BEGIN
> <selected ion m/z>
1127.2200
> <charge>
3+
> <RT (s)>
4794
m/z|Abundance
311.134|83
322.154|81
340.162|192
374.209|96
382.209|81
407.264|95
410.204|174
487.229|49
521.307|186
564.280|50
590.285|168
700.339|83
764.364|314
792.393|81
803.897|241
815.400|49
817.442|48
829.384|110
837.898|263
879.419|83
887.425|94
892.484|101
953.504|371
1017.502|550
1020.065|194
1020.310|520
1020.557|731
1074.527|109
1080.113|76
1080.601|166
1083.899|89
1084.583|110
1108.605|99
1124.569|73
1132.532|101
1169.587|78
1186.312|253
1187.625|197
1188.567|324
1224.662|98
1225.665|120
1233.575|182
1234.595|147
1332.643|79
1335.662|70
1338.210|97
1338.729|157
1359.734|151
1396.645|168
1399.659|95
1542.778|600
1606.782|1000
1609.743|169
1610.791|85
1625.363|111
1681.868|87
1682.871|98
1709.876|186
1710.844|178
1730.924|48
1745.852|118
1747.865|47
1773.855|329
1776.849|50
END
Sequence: SSSGM[Oxidation]PIRIENPNQFVPLYTDPQEVLEM[Oxidation]R - 90%
Explained intensity: 54%
Bonds covered: 13 of 28
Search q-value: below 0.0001
Protein match: Beta-adducin (ADD2, P35612)
Organism: Homo sapiens
Observed mass: 3378.638 Da
Fragment matches: 322.15 is y_2, 564.28 is y_4, 792.39 is y_6, 1017.50 is y_8, 1132.53 is y_9, 1233.58 is y_10, 1396.65 is y_11, 1606.78 is y_13, 803.90 is y_13^2, 1074.53 is b_10, 1188.57 is b_11, 1399.66 is b_13, 700.34 is b_13^2, 764.36 is b_14^2, 837.90 is b_15^2, 1773.86 is b_16, 887.43 is b_16^2, 1124.57 is b_20^2, 953.50 is y_8-CH4SO, 1332.64 is y_11-CH4SO, 1542.78 is y_13-CH4SO, 1335.66 is b_13-CH4SO, 1610.79 is b_15-CH4SO, 829.38 is b_15-NH3^2, 1745.85 is a_16, 340.16 is PNQ internal, 374.21 is PLY internal, 487.23 is PNQF internal, 590.29 is PLYTD internal

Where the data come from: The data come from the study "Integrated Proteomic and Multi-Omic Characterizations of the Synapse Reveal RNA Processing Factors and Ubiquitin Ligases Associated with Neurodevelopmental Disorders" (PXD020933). The study covers Homo sapiens and Mus musculus. Experimental condition: strain: hiPSC-derived induced neurons; material: induced neurons; time: 3 weeks; extract: postsynaptic density fraction. Digestion of the proteins employed trypsin. The spectra come from Q Exactive, and fragmentation was by HCD.